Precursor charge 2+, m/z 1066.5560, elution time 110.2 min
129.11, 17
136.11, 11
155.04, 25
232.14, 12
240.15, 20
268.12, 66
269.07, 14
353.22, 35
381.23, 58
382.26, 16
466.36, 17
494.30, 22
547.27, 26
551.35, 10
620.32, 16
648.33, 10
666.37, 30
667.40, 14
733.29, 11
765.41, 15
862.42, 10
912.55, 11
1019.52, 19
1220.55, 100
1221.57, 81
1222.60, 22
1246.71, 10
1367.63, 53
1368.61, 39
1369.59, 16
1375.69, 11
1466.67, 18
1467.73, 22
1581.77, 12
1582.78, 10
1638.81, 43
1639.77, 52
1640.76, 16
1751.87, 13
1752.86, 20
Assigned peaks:
- y2, 232.14
- y5, 547.27
- y7, 733.29
- y8, 862.42
- y11, 1220.55
- y12, 1367.63
- y13, 1466.67
- y14, 1581.77
- y15, 1638.81
- y16, 1751.87
- b2, 155.04
- b3, 268.12
- b4, 381.23
- b5, 494.30
- b6, 551.35
- b7, 666.37
- b8, 765.41
- b9, 912.55
- b7-H2O, 648.33
- a3, 240.15
- a4, 353.22
- a5, 466.36
- b4+i, 382.26
- b7+i, 667.40
- y11+i, 1221.57
- y12+i, 1368.61
- y14+i, 1582.78
- y15+i, 1639.77
Assignment: PGILLGDVFPNFEADTTIGR
P(correct): 0.99
PTMs: none; Theoretical neutral mass: 2131.0950 Da; Precursor mass error: +1.2 ppm; Explained intensity: 81%; Taxon: Xenopus laevis

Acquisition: Organism(s): Xenopus laevis. Sample conditions: material: egg extract; extract: biotinylated H3.3 N-terminal tail peptide pull-down, streptavidin beads. The proteins had been digested by trypsin. These are HCD spectra acquired on Orbitrap Fusion. Fragment m/z values are accurate only to about 0.5.